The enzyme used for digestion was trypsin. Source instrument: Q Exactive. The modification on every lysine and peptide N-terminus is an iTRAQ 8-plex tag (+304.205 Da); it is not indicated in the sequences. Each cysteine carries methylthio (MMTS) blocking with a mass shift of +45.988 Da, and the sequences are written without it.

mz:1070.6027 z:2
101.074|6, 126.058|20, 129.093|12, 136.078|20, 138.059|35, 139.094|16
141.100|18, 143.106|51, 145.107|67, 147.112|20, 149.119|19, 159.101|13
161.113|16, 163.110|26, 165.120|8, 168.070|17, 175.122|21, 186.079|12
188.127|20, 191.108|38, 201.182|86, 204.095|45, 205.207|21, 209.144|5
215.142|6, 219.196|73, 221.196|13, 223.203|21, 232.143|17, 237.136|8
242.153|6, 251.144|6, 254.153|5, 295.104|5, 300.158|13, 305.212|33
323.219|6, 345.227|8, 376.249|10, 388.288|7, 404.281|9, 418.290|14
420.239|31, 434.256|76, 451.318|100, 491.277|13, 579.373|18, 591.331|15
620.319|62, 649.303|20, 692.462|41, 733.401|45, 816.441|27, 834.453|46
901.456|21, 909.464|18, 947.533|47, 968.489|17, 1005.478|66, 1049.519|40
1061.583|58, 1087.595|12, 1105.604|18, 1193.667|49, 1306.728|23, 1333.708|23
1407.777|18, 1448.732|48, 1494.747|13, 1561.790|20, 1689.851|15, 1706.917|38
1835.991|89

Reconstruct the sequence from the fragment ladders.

The uncharged mass of the precursor at m/z 1070.6027 (2+) is 2139.191 Da.

y-ion series, C-terminus onward, starting at 19.018 (water plus a proton):
y1 451.318: +432.300 = K(+304.21)
y2 579.373: +128.055 = Q
y3 692.462: +113.089 = L/I
y(n) 1193.667: +501.205 = a gap of unknown composition
Last y ion to MH+: 946.53 = a gap of unknown composition

For the b series, read from the N-terminus and start from a proton (1.007):
b1 434.256: +433.249 = E with the terminal +304.21
b2 491.277: +57.021 = G
b3 620.319: +129.042 = E
b4 733.401: +113.082 = L/I
b5 834.453: +101.052 = T
b6 947.533: +113.080 = L/I
b8 1105.604: +158.071 = a gap, perhaps A + S, or G + T
b10 1333.708: +228.104 = a gap, perhaps D + L/I, or E + V, or M + P, or N + N
b11 1448.732: +115.024 = D
MH+ minus water minus the last b ion: 673.46 = a gap of unknown composition

These steps get as far as EGELTL(158.071 Da)(228.104 Da)DLQK, leaving the gaps open. Any L could be I.

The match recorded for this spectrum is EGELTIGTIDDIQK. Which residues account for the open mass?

Gap 158.071 -> GT (158.069)
Gap 228.104 -> ID (228.111)
Peptide mass: 2139.188 Da (calculated).

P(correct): 99%
Annotated peaks:
305.212 cleaved tag
434.256 b1
451.318 y1
491.277 b2
579.373 y2
620.319 b3
692.462 y3
733.401 b4
816.441 b5-H2O
834.453 b5
947.533 b6
1061.583 p-H2O++
1087.595 b8-H2O
1105.604 b8
1193.667 y8
1306.728 y9
1333.708 b10
1407.777 y10
1448.732 b11
1689.851 b13
1706.917 y13